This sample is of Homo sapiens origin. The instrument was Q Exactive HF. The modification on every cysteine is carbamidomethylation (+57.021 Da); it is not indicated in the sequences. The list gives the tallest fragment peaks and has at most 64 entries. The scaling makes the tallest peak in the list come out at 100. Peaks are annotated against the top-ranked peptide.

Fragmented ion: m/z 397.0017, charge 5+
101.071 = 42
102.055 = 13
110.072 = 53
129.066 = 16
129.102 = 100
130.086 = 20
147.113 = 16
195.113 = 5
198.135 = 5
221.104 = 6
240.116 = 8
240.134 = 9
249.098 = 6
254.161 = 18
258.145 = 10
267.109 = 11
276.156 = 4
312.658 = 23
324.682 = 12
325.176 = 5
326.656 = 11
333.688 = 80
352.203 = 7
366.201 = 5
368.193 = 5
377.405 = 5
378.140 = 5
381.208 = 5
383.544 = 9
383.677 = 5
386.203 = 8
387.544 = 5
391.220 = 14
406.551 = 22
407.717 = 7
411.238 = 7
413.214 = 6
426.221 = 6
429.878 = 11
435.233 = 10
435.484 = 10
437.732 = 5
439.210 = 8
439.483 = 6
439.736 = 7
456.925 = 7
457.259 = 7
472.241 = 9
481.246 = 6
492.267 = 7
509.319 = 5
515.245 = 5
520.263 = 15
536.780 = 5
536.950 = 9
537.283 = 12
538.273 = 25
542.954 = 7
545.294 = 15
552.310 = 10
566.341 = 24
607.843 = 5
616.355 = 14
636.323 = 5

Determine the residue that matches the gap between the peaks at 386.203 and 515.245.
Between the peaks lies a gap of 129.042, matching glutamate (E), for which the residue mass is 129.043.

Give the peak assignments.
129.102 y1-18; 333.688 y5^2+; 110.072 immonium H; 101.071 a2; 130.086 y1-17; 254.161 internal PR; 129.066 b2; 147.113 y1; 520.263 internal PRHE; 616.355 y11-98^2+; 391.220 internal PRH; 102.055 immonium E; 324.682 y5-18^2+; 267.109 internal EH; 326.656 b6^2+; 258.145 y2-18; 240.134 b3-17; 383.544 b11^3+; 386.203 b4; 439.210 b12^3+; 249.098 internal EH-18; 413.214 y3; 325.176 y5-17^2+; 383.677 b8^2+; 515.245 b5; 368.193 y8^3+; 377.405 parent-98^5+; 276.156 y2

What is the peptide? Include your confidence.
  GAKEEHGGLIRS(ph)PRHEK - near certain, 99%

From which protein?
Splicing factor U2AF 65 kDa subunit (U2AF2, P26368), residues 68 to 84.